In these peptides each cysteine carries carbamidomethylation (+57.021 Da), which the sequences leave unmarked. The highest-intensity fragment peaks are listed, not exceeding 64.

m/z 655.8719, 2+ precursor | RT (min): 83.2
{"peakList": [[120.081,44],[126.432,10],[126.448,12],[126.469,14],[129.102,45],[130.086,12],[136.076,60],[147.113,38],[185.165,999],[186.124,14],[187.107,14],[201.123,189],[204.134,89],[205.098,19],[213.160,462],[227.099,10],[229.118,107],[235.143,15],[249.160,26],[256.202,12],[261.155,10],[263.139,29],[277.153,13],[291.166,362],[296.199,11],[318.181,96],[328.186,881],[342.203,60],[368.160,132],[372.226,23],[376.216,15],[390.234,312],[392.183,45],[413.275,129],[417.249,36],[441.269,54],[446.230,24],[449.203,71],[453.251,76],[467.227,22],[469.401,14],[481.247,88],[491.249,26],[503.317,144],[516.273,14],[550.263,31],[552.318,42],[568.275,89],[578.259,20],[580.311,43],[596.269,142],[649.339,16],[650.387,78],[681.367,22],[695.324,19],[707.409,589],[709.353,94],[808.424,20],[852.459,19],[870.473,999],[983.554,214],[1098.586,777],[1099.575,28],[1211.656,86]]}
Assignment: VLDIYGFIVSGK (99%)
Mods: none | Molecular formula: C63H99N13O17 | Monoisotopic mass: 1309.7282 Da | Error: +0.8 ppm | Intensity explained: 90% | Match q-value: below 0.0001 | From protein: HECT-type E3 ubiquitin transferase (SMACR_06263, A0A8S8ZDN5) | Position in protein: 1331-1342 | Order not fixed by the main ion series: none
Peaks accounted for: imm. F (120.081), y1-H2O (129.102), y1-NH3 (130.086), imm. Y (136.076), y1 (147.113), a2 (185.165), y2-H2O (186.124), y2-NH3 (187.107), internal LD-CO (201.123), y2 (204.134), internal GF (205.098), b2 (213.160), internal LD (229.118), internal IY-CO (249.160), internal IY (277.153), y3 (291.166), internal GFI (318.181), b3 (328.186), internal LDI (342.203), internal YGF (368.160), y4-H2O (372.226), y4 (390.234), internal DIY (392.183), a4 (413.275), internal GFIV (417.249), b4 (441.269), internal DIYG (449.203), internal IYGF (481.247), y5 (503.317), y6 (650.387), y7 (707.409), b7 (808.424), y8-H2O (852.459), y8 (870.473), y9 (983.554), y10 (1098.586), y11 (1211.656)

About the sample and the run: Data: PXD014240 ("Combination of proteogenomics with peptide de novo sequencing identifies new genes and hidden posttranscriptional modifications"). Sample: Sordaria macrospora. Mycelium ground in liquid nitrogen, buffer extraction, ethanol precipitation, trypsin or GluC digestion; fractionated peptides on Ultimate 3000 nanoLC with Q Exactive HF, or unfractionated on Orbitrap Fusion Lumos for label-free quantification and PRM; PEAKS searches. Conditions of this sample: strain: R19027 (wild type); genotype: wild type; genome: PRJNA391581; material: mycelium; time: 7 days; medium: BMM liquid medium; method: trypsin digestion, pH 8. Proteolysis was carried out with trypsin.